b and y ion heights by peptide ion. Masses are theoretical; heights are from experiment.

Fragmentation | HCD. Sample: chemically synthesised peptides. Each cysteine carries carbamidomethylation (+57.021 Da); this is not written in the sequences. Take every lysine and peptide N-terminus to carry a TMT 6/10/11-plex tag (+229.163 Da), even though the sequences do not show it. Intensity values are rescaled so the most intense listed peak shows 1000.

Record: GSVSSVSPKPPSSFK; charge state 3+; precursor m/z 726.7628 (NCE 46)
287.192 | 270 (b(1)+)
374.224 | 730 (b(2)+)
376.276 | 520 (y(1)+)
397.734 | 40 (y(5)++)
446.260 | 60 (y(6)++)
473.292 | 440 (b(3)+)
523.344 | 260 (y(2)+)
560.324 | 620 (b(4)+)
610.376 | 300 (y(3)+)
624.889 | 20 (y(7)++)
644.387 | 140 (b(9)++)
647.356 | 1000 (b(5)+)
673.416 | 20 (y(8)++)
697.408 | 310 (y(4)+)
746.425 | 460 (b(6)+)
794.461 | 620 (y(5)+)
833.457 | 460 (b(7)+)
891.514 | 870 (y(6)+)
930.509 | 30 (b(8)+)
946.548 | 10 (y(14)++)

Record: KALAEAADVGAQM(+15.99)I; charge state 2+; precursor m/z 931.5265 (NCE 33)
132.102 | 20 (y(1)+)
279.137 | 370 (y(2)+)
407.196 | 100 (y(3)+)
478.233 | 30 (y(4)+)
535.254 | 50 (y(5)+)
557.355 | 110 (b(7)++)
587.428 | 100 (b(1)+)
614.869 | 1000 (b(8)++)
634.323 | 40 (y(6)+)
658.465 | 70 (b(2)+)
664.403 | 360 (b(9)++)
692.914 | 570 (b(10)++)
728.432 | 390 (b(11)++)
771.549 | 80 (b(3)+)
792.461 | 370 (b(12)++)
842.586 | 70 (b(4)+)
865.979 | 70 (b(13)++)
971.629 | 110 (b(5)+)
1042.666 | 90 (b(6)+)
1113.703 | 90 (b(7)+)
1228.730 | 300 (b(8)+)
1327.799 | 130 (b(9)+)
1384.820 | 90 (b(10)+)
1455.857 | 100 (b(11)+)
1583.916 | 30 (b(12)+)

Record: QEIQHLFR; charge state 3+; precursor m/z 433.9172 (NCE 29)
175.119 | 130 (y(1)+)
286.669 | 270 (y(4)++)
322.187 | 260 (y(2)+)
350.698 | 20 (y(5)++)
358.229 | 200 (b(1)+)
407.240 | 20 (y(6)++)
433.240 | 190 (b(5)++)
435.271 | 590 (y(3)+)
487.271 | 1000 (b(2)+)
489.782 | 30 (b(6)++)
563.316 | 20 (b(7)++)
572.330 | 760 (y(4)+)
600.355 | 490 (b(3)+)
700.389 | 270 (y(5)+)
728.414 | 420 (b(4)+)
813.473 | 20 (y(6)+)
942.516 | 30 (y(7)+)

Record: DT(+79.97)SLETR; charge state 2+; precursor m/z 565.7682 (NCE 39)
175.119 | 350 (y(1)+)
276.167 | 1000 (y(2)+)
345.197 | 270 (b(1)+)
405.209 | 60 (y(3)+)
518.293 | 40 (y(4)+)
526.211 | 50 (b(2)+)
605.325 | 270 (y(5)+)
613.243 | 20 (b(3)+)
726.327 | 40 (b(4)+)
855.370 | 70 (b(5)+)

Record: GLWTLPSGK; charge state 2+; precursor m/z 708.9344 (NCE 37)
287.192 | 220 (b(1)+)
309.195 | 10 (y(4)++)
376.276 | 70 (y(1)+)
400.276 | 350 (b(2)+)
433.297 | 110 (y(2)+)
520.329 | 70 (y(3)+)
586.355 | 260 (b(3)+)
617.382 | 1000 (y(4)+)
687.403 | 450 (b(4)+)
730.466 | 180 (y(5)+)
800.487 | 250 (b(5)+)
831.514 | 140 (y(6)+)
984.572 | 10 (b(7)+)
1017.593 | 70 (y(7)+)
1130.677 | 10 (y(8)+)

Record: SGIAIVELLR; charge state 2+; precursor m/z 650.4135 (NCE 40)
175.119 | 1000 (y(1)+)
288.203 | 110 (y(2)+)
317.202 | 200 (b(1)+)
374.224 | 280 (b(2)+)
401.287 | 470 (y(3)+)
487.308 | 350 (b(3)+)
530.330 | 100 (y(4)+)
558.345 | 830 (b(4)+)
629.398 | 110 (y(5)+)
671.429 | 950 (b(5)+)
742.482 | 110 (y(6)+)
770.497 | 380 (b(6)+)
813.519 | 200 (y(7)+)
899.540 | 650 (b(7)+)
926.603 | 60 (y(8)+)
983.625 | 180 (y(9)+)
1012.624 | 140 (b(8)+)
1125.708 | 70 (b(9)+)

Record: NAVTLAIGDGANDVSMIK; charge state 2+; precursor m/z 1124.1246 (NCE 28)
376.276 | 667 (y(1)+)
415.250 | 333 (b(2)+)
489.360 | 167 (y(2)+)
514.319 | 667 (b(3)+)
615.366 | 500 (b(4)+)
707.432 | 333 (y(4)+)
728.450 | 667 (b(5)+)
799.488 | 833 (b(6)+)
806.501 | 333 (y(5)+)
912.572 | 1000 (b(7)+)
1084.620 | 833 (b(9)+)
1163.629 | 833 (y(9)+)
1335.678 | 833 (y(11)+)
1441.748 | 167 (b(13)+)
1448.762 | 333 (y(12)+)
1519.799 | 333 (y(13)+)

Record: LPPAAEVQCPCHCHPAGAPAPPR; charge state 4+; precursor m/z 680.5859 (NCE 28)
175.119 | 90 (y(1)+)
269.161 | 80 (y(5)++)
343.254 | 310 (b(1)+)
369.224 | 60 (y(3)+)
417.235 | 320 (y(9)++)
508.903 | 140 (y(14)+++)
537.314 | 430 (y(5)+)
562.247 | 80 (y(15)+++)
565.780 | 50 (y(11)++)
604.933 | 90 (y(16)+++)
608.397 | 280 (b(4)+)
629.627 | 110 (b(14)+++)
634.309 | 90 (y(12)++)
637.956 | 200 (y(17)+++)
665.373 | 310 (y(7)+)
679.434 | 360 (b(5)+)
685.657 | 190 (b(16)+++)
704.664 | 90 (b(17)+++)
728.328 | 210 (y(20)+++)
736.410 | 70 (y(8)+)
762.851 | 1000 (y(14)++)
793.030 | 160 (y(22)+++)
808.477 | 640 (b(6)+)
833.463 | 190 (y(9)+)
842.866 | 400 (y(15)++)
875.407 | 40 (b(13)++)
906.896 | 200 (y(16)++)
943.937 | 290 (b(14)++)
956.430 | 120 (y(17)++)
970.522 | 60 (y(10)+)
1035.604 | 100 (b(8)+)
1130.552 | 70 (y(11)+)

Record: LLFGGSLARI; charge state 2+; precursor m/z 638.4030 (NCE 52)
132.102 | 30 (y(1)+)
288.203 | 50 (y(2)+)
343.254 | 1000 (b(1)+)
359.240 | 90 (y(3)+)
456.338 | 670 (b(2)+)
472.324 | 20 (y(4)+)
603.407 | 220 (b(3)+)
660.428 | 190 (b(4)+)
673.399 | 30 (y(7)+)
717.450 | 310 (b(5)+)
804.482 | 170 (b(6)+)
820.468 | 150 (y(8)+)
933.552 | 60 (y(9)+)